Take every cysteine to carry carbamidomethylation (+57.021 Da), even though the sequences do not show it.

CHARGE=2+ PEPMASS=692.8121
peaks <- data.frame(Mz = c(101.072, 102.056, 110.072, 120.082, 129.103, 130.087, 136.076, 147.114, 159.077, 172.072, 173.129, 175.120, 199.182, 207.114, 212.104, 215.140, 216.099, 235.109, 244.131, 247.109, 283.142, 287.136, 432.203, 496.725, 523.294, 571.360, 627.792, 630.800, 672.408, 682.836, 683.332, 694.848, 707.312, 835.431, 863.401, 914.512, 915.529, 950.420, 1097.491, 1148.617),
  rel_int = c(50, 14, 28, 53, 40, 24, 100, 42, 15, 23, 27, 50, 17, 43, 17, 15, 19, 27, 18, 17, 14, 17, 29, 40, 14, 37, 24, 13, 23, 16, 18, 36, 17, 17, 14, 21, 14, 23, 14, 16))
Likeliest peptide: GNEYYDGYLYK
Posterior probability: 0.55
Marked peaks:
mz,ion
147.114,y1
172.072,b2
129.103,y1-H2O
130.087,y1-NH3
102.056,imm(E)
136.076,imm(Y)

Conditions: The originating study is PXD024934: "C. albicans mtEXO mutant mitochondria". This sample is of Candida albicans origin. Experimental condition: material: isolated mitochondria; extract: FASP trypsin digest. Enzyme used for proteolysis: trypsin. Spectra from LTQ Orbitrap Elite, fragmentation method HCD.